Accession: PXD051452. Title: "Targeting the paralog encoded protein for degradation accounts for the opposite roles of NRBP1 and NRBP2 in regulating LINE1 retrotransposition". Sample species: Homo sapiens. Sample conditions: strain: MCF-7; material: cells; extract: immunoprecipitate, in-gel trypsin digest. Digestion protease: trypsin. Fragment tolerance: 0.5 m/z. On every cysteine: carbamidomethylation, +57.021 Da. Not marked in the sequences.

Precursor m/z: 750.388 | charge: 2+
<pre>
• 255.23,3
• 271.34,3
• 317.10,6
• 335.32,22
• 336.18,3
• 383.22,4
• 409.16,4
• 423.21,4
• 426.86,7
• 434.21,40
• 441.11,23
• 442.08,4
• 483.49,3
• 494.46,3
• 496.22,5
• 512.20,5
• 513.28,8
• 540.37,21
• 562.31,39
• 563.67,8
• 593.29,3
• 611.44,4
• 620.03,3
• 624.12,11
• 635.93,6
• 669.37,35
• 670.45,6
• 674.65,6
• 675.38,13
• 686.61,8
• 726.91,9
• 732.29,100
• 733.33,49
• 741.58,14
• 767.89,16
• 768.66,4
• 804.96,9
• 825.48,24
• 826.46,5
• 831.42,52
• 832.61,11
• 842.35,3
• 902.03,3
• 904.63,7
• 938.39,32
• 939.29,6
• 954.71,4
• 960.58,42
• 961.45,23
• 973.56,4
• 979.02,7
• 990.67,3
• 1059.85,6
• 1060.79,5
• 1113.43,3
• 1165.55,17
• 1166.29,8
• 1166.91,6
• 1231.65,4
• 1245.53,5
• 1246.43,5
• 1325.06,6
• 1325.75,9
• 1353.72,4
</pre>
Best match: [Delta:H(2)C(2)]-LDWVEVGLQVCR (fairly high)
Modified residues: an acetaldehyde adduct on the N-terminus
Calculated mass: 1498.7602 Da
Explained intensity: 75%
Backbone bonds with an ion: 10 of 11
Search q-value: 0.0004
Protein match: Pre-mRNA-processing-splicing factor 8 (PRPF8, Q6P2Q9)
Species: Homo sapiens
Neutral mass: 1498.761 Da
Residues whose order the peaks leave open: L1-D2
Fragment annotation:
mz,ion
335.32,y2
434.21,y3
562.31,y4
675.38,y5
732.29,y6
831.42,y7
960.58,y8
1245.53,y10
255.23,b2
441.11,b3
540.37,b4
669.37,b5
825.48,b7
938.39,b8
1165.55,b10
1325.75,b11
317.10,y2-H2O
423.21,b3-H2O
512.20,a4
741.58,precursor-H2O++
442.08,b3 13C
670.45,b5 13C
733.33,y6 13C
826.46,b7 13C
832.61,y7 13C
939.29,b8 13C
961.45,y8 13C
1246.43,y10 13C